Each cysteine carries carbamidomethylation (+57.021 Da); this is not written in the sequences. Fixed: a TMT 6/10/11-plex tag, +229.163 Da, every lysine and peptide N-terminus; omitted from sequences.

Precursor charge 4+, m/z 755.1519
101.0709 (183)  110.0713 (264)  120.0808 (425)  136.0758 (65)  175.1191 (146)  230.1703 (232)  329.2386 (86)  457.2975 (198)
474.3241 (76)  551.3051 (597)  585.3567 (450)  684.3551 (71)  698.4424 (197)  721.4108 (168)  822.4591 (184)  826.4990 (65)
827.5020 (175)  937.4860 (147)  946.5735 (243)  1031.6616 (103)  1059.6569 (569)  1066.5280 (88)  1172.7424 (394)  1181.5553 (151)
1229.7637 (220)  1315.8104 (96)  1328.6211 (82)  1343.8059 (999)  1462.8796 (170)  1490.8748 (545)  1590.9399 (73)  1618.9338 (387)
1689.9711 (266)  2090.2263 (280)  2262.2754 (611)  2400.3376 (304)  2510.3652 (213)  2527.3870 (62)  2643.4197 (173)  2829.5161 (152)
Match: SSKGQIIGNFQAFDEDTGLPAHAR 99%
Mods: only the fixed ones
Elemental formula: C127[13C]8H211N35[15N]2O41
Theoretical neutral mass: 3016.5772 Da
Precursor error: +0.4 ppm
Residues whose order the peaks leave open: S1-Q5, G18-L19, P20-A23
Ions assigned: 101.0709 imm. Q, 110.0713 imm. H, 120.0808 imm. F, 175.1191 y1, 230.1703 tag ion, 551.3051 y5, 721.4108 y7, 822.4591 y8, 937.4860 y9, 946.5735 b5, 1031.6616 a6, 1059.6569 b6, 1066.5280 y10, 1172.7424 b7, 1181.5553 y11, 1229.7637 b8, 1315.8104 a9, 1328.6211 y12, 1343.8059 b9, 1462.8796 a10, 1490.8748 b10, 1590.9399 a11, 1618.9338 b11, 1689.9711 b12

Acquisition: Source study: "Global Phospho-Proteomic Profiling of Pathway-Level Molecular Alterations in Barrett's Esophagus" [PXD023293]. The sample comes from Homo sapiens. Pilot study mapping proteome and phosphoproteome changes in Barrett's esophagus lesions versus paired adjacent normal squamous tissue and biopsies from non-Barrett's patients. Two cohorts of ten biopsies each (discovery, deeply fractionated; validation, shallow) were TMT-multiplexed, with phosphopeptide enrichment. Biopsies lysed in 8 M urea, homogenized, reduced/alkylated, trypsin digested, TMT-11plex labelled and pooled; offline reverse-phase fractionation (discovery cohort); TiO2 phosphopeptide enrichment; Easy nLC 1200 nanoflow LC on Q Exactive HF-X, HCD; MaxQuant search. Experimental condition: material: esophageal biopsy; multiplexed: Barrett's esophagus, paired adjacent normal and non-Barrett's control biopsies. Protease for the digest: trypsin. The instrument used was Q Exactive HF-X. Fragments with a clear isotope pattern were recalculated as singly charged ions.